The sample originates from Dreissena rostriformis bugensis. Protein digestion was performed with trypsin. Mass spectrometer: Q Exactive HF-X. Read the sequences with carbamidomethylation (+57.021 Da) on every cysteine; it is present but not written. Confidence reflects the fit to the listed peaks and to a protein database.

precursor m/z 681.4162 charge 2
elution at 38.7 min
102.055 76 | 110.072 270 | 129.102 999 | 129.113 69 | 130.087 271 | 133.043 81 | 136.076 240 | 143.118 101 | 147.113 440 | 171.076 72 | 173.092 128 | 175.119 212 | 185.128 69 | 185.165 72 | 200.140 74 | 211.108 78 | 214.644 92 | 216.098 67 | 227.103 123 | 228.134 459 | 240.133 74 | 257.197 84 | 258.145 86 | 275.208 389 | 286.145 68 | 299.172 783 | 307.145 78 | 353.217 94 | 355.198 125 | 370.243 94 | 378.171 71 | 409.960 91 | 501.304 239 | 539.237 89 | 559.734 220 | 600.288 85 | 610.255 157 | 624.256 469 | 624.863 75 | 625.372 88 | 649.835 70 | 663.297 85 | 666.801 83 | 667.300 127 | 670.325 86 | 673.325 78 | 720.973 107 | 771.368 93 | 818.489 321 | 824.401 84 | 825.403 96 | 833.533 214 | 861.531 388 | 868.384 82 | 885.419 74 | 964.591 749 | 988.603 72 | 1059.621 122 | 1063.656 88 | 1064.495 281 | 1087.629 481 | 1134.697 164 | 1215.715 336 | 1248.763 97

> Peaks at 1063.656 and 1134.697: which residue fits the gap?
For a gap of 71.041, the match is alanine (A), with residue mass 71.037.

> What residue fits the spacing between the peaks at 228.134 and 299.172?
The residue matching the gap of 71.038 is alanine (A), residue mass 71.037.

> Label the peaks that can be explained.
y1 (147.113) | y2 (275.208) | y4 (501.304) | y8 (964.591) | y9 (1063.656) | y10 (1134.697) | b2 (228.134) | b3 (299.172) | b8 (861.531) | b10 (1087.629) | b11 (1215.715) | y1-H2O (129.102) | y1-NH3 (130.087) | y2-H2O (257.197) | b2-NH3 (211.108) | a2 (200.140) | a8 (833.533) | int. PE (227.103) | int. EK-H2O (240.133) | int. EK (258.145) | int. PEK (355.198) | E immonium (102.055) | R immonium (129.113)

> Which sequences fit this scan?
INAVPRPIPEKK (firm)

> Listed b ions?
b2, b3, b8, b10 and b11.

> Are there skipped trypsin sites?
Total missed: 1 (after K11).